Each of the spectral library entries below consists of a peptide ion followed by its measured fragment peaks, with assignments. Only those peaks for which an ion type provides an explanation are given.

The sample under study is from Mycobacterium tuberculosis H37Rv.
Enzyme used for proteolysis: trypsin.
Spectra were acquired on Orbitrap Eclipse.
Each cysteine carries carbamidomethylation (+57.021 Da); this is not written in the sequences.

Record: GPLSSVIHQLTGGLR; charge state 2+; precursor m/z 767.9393
127.086   19.5 a2+
155.081   19.3 b2+
175.119   32.2 y1+
268.166   11.2 b3+
441.248   12.2 y8++
503.296   10.7 y5+
616.372   14.6 y6+
634.359   31.3 y12++
744.435   27.9 y7+
758.937   17.5 precursor-H2O++
881.495   100.0 y8+
994.582   63.4 y9+
1093.642   22.0 y10+
1180.672   33.1 y11+
1267.706   33.0 y12+
Estimated confidence: 0.99

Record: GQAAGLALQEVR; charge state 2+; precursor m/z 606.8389
169.061   27.0 b2-NH3+
175.119   46.0 y1+
186.087   50.5 b2+
257.125   43.9 b3+
531.292   17.5 y4+
552.278   19.0 b7-NH3+
644.373   37.0 y5+
715.412   44.9 y6+
810.444   16.7 b9+
828.493   16.1 y7+
885.516   100.0 y8+
956.552   59.4 y9+
1027.591   66.7 y10+
Estimated confidence: 0.99